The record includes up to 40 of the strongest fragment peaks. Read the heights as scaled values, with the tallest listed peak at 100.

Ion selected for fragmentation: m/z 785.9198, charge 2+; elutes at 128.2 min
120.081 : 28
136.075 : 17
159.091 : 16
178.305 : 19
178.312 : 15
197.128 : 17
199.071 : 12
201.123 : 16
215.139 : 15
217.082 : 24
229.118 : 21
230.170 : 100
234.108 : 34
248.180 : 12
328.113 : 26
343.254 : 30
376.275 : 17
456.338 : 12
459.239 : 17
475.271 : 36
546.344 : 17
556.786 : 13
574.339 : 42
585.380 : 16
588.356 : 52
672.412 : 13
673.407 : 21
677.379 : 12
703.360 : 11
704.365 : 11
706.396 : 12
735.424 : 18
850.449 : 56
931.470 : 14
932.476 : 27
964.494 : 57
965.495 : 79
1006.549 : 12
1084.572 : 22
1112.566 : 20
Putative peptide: [TMT6plex]-SGTIFDNFLITN
Confidence: high, 99%
Elemental formula: C69[13C]4H112N15[15N]O22
Calculated monoisotopic mass: 1569.8242 Da
Mass error: +0.6 ppm
Intensity explained: 41%
Bond coverage: 6 of 11
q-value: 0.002
Protein: Calreticulin (Calr, P14211)
Position in protein: 323-334
Order taken from the database: S1-T3, F8-I10, T11-N12
Fragment annotation: cleaved tag 230.17 | b7 964.49 | b6 850.45 | b4 588.36 | b3 475.27 | y2 234.11 | immonium F 120.08 | y2-NH3 217.08 | b5 735.42 | y6-NH3 704.37

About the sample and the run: Derived from Mus musculus. Experimental condition: material: jejunal tissue. Protease: trypsin. Peptides were fragmented with HCD and the spectra were recorded on Orbitrap Fusion Lumos.